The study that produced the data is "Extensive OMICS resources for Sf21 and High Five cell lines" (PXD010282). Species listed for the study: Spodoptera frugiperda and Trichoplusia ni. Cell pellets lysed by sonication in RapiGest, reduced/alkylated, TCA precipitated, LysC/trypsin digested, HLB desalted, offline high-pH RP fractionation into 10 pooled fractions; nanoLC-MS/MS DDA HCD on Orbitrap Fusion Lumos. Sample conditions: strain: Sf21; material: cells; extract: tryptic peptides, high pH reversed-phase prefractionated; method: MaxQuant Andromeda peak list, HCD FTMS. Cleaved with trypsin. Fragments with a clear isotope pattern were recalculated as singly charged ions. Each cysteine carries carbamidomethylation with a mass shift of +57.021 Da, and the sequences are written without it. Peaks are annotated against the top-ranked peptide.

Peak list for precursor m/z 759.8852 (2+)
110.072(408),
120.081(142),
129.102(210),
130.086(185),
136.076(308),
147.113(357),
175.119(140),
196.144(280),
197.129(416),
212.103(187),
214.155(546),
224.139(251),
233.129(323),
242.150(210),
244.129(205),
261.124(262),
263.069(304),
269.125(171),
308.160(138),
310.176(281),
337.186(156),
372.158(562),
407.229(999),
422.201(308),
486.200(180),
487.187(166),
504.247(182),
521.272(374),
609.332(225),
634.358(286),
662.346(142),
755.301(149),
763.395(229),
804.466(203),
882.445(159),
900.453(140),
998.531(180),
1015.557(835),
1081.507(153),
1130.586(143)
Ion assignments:
m/z 147.113: y1 +K
m/z 310.176: y2 +Y
m/z 407.229: y3 +P
m/z 521.272: y4 +N
m/z 634.358: y5 +L
m/z 804.466: y7 +GI
m/z 1015.557: y9 +PN
m/z 1130.586: y10 +D
m/z 242.150: b2 +QL
m/z 129.102: y1-H2O
m/z 130.086: y1-NH3
m/z 504.247: y4-NH3
m/z 998.531: y9-NH3
m/z 224.139: b2-H2O
m/z 372.158: b3-NH3
m/z 486.200: b4-H2O
m/z 487.187: b4-NH3
m/z 755.301: b7-NH3
m/z 214.155: a2
m/z 212.103: int. PN
m/z 233.129: int. PY-CO
m/z 261.124: int. PY
m/z 263.069: int. M[Oxidation]D
m/z 269.125: int. PNG
m/z 609.332: int. PNGILN
m/z 136.076: imm(Y)
First choice: QLM[Oxidation]DPNGILNPYK [high]
Modifications: oxidation on M3
Chemical formula: C67H107N17O21S
Monoisotopic mass: 1517.7548 Da
Error: +0.7 ppm
Intensity explained: 73%
Backbone bonds with an ion: 9 of 12
Observed mass: 1517.756 Da